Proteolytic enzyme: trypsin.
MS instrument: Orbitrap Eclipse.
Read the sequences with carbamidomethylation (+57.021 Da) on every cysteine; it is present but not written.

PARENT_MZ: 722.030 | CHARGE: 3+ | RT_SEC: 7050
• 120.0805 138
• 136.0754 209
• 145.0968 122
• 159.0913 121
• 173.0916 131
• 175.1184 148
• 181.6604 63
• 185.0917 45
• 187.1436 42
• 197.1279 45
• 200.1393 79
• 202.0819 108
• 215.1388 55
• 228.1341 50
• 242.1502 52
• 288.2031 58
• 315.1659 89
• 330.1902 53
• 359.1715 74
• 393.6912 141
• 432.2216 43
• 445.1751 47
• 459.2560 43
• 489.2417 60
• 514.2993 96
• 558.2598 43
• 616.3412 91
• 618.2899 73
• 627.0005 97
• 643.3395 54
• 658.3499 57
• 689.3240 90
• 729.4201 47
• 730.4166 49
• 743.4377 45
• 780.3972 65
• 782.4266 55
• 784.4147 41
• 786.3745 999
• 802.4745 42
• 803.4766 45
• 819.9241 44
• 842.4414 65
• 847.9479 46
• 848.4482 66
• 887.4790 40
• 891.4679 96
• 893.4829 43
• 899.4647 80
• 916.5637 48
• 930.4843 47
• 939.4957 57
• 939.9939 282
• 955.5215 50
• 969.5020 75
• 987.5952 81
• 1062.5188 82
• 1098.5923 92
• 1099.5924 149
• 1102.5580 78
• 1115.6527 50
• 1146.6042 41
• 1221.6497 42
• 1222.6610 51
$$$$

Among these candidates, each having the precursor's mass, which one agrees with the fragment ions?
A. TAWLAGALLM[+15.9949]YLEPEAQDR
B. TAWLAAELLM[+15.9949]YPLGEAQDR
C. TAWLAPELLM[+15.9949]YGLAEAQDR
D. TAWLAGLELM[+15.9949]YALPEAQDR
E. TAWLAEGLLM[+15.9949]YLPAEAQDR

TAWLAEGLLM[+15.9949]YLPAEAQDR, listed as E. Number of matched b and y ions: 5 for A, 5 for B, 6 for C, 10 for D and 13 for E.

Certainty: 99%
Fragment annotation: imm. Y = 136.08, a2 = 145.10, imm. W = 159.09, b2 = 173.09, y1 = 175.12, b3 = 359.17, y7++ = 393.69, y4 = 489.24, y5 = 618.29, y6 = 689.32, y7 = 786.37, b8 = 842.44, y8 = 899.46, b9 = 955.52, y9 = 1062.52, b10 = 1102.56
Probable second peptide in the scan: TALPSMEIVSQLLHEPELR [z=3] - y2 = 288.20, y4 = 514.30, y5 = 643.34, y6 = 780.40, y7 = 893.48